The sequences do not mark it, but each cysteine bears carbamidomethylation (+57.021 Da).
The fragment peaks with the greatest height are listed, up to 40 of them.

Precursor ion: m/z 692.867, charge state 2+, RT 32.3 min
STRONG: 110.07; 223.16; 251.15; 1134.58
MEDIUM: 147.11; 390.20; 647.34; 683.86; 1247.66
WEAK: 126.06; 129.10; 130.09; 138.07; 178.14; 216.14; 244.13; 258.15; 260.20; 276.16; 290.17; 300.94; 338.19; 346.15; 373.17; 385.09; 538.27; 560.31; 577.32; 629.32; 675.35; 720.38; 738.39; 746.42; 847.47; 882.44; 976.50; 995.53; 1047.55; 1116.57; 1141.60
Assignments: 147.11 is y_1 +K | 276.16 is y_2 +E | 390.20 is y_3 +N | 560.31 is y_5 +GI | 647.34 is y_6 +S | 746.42 is y_7 +V | 847.47 is y_8 +T | 976.50 is y_9 +E | 1047.55 is y_10 +A | 1134.58 is y_11 +S | 1247.66 is y_12 +I | 251.15 is b_2 +HI | 338.19 is b_3 +S | 538.27 is b_5 +AE | 738.39 is b_7 +TV | 882.44 is b_9 +SG | 995.53 is b_10 +I | 129.10 is y_1-H2O | 130.09 is y_1-NH3 | 258.15 is y_2-H2O | 373.17 is y_3-NH3 | 1116.57 is y_11-H2O | 720.38 is b_7-H2O | 223.16 is a_2 | 683.86 is precursor-H2O++ | 244.13 is int. VSG | 110.07 is imm H
Possible peptides:
1. HISAETVSGINEK - very high
Modifications: none | Chemical formula: C58H97N17O22 | Calculated mass: 1383.6994 Da | Bond coverage: 12 of 12 | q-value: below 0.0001 | Protein match: MFS transporter (CKN69_02220, A0A2R8A212) | Residues the ladder does not order: none

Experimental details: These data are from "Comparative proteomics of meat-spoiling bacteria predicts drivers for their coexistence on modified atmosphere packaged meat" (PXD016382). The sample: material: bacterial cells; medium: meat simulation medium; time: exponential growth phase. The protein sample was treated with trypsin for digestion. Acquisition details: instrument Q Exactive HF-X, fragmentation HCD.